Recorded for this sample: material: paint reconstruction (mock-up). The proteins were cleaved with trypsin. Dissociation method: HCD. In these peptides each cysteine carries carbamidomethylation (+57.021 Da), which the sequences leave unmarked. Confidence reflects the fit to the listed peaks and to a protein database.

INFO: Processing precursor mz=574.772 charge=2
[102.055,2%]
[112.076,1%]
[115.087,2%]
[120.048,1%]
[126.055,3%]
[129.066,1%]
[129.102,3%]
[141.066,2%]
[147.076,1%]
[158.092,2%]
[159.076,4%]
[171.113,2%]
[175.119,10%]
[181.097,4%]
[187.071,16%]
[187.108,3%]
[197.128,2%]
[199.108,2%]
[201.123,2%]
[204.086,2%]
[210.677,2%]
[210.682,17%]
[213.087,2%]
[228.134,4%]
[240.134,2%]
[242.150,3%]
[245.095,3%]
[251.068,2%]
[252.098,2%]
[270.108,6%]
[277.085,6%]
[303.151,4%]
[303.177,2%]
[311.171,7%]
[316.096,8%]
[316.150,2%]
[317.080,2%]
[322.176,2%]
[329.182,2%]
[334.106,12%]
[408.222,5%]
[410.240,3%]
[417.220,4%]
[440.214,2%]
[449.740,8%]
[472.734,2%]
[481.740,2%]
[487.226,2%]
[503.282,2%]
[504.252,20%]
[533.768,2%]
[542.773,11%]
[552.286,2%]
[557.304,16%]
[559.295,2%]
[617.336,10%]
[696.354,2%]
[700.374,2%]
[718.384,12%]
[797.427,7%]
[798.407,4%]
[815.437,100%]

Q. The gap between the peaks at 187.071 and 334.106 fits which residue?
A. The interval measures 147.035 and matches methionine (M) with oxidation, residue mass 147.035.

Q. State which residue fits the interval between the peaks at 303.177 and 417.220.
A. Peak-to-peak difference 114.043; matches asparagine (N), residue mass 114.043.

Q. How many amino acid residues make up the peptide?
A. The peptide is 10 residues long.

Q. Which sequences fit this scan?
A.
1. GEM[Oxidation]PTISNQR, 99%

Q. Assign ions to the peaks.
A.
- 102.055: imm E
- 158.092: y1-NH3
- 159.076: a2
- 171.113: internal-PT-CO
- 175.119: y1
- 181.097: internal-PT-H2O
- 187.071: b2
- 199.108: internal-PT
- 201.123: internal-IS
- 245.095: internal-M[Oxidation]P
- 270.108: b3-CH4SO
- 277.085: internal-EM[Oxidation]
- 303.177: y2
- 316.096: b3-H2O
- 334.106: b3
- 408.222: y7^2+
- 417.220: y3
- 449.740: y8-CH4SO^2+
- 472.734: y8-H2O^2+
- 481.740: y8^2+
- 487.226: y4-NH3
- 504.252: y4
- 542.773: parent-CH4SO^2+
- 617.336: y5
- 700.374: y6-H2O
- 718.384: y6
- 797.427: y7-H2O
- 798.407: y7-NH3
- 815.437: y7